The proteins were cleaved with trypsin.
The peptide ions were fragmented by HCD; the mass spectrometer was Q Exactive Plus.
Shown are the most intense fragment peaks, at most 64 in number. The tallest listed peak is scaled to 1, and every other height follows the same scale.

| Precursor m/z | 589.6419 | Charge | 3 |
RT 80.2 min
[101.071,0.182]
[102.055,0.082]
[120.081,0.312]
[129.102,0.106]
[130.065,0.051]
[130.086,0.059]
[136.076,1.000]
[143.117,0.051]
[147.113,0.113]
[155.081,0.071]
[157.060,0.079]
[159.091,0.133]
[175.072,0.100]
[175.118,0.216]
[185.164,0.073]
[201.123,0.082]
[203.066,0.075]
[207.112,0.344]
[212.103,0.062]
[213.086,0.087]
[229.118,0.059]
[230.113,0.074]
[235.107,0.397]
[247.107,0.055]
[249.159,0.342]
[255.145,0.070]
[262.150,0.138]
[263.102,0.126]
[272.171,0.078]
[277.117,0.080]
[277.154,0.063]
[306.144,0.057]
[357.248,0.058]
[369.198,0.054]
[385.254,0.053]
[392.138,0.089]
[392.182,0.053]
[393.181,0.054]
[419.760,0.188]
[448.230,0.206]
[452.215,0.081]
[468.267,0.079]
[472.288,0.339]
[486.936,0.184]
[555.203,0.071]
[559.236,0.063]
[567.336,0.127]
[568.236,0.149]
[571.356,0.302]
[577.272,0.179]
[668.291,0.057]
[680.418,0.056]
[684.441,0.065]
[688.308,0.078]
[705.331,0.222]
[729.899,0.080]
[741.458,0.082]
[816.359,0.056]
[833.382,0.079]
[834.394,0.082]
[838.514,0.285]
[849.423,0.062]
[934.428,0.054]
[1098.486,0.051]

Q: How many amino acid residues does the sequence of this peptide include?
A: Residue count: 17.

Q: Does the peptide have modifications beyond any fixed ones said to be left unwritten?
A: The answer is no.

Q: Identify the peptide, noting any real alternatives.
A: AYASFSSTNPGLVSLPR
Confidence in the match: 99%

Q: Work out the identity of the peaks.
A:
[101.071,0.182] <none>
[102.055,0.082] <none>
[120.081,0.312] <imm(F)>
[129.102,0.106] <none>
[130.065,0.051] <none>
[130.086,0.059] <none>
[136.076,1.000] <imm(Y)>
[143.117,0.051] <none>
[147.113,0.113] <none>
[155.081,0.071] <int(PG)>
[157.060,0.079] <int(SS-18)>
[159.091,0.133] <none>
[175.072,0.100] <int(SS)>
[175.118,0.216] <y(1)>
[185.164,0.073] <none>
[201.123,0.082] <int(SL)>
[203.066,0.075] <none>
[207.112,0.344] <a(2)>
[212.103,0.062] <int(NP)>
[213.086,0.087] <none>
[229.118,0.059] <none>
[230.113,0.074] <none>
[235.107,0.397] <b(2)>
[247.107,0.055] <none>
[249.159,0.342] <none>
[255.145,0.070] <y(2)-17>
[262.150,0.138] <none>
[263.102,0.126] <none>
[272.171,0.078] <y(2)>
[277.117,0.080] <none>
[277.154,0.063] <none>
[306.144,0.057] <b(3)>
[357.248,0.058] <none>
[369.198,0.054] <none>
[385.254,0.053] <y(3)>
[392.138,0.089] <none>
[392.182,0.053] <none>
[393.181,0.054] <b(4)>
[419.760,0.188] <y(8)^2+>
[448.230,0.206] <none>
[452.215,0.081] <none>
[468.267,0.079] <y(9)-17^2+>
[472.288,0.339] <y(4)>
[486.936,0.184] <none>
[555.203,0.071] <none>
[559.236,0.063] <none>
[567.336,0.127] <none>
[568.236,0.149] <none>
[571.356,0.302] <y(5)>
[577.272,0.179] <none>
[668.291,0.057] <none>
[680.418,0.056] <none>
[684.441,0.065] <y(6)>
[688.308,0.078] <none>
[705.331,0.222] <none>
[729.899,0.080] <none>
[741.458,0.082] <y(7)>
[816.359,0.056] <none>
[833.382,0.079] <none>
[834.394,0.082] <none>
[838.514,0.285] <y(8)>
[849.423,0.062] <none>
[934.428,0.054] <none>
[1098.486,0.051] <none>

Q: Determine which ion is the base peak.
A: The m/z 136.076 peak is imm(Y), meaning the immonium ion of tyrosine.

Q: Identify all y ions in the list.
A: y1, y2, y3, y4, y5, y6, y7 and y8.

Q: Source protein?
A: Germin-like protein (AXG93_651s1040, A0A176WRP9), residues 159 to 175; it is shared, with other genes numbering 5.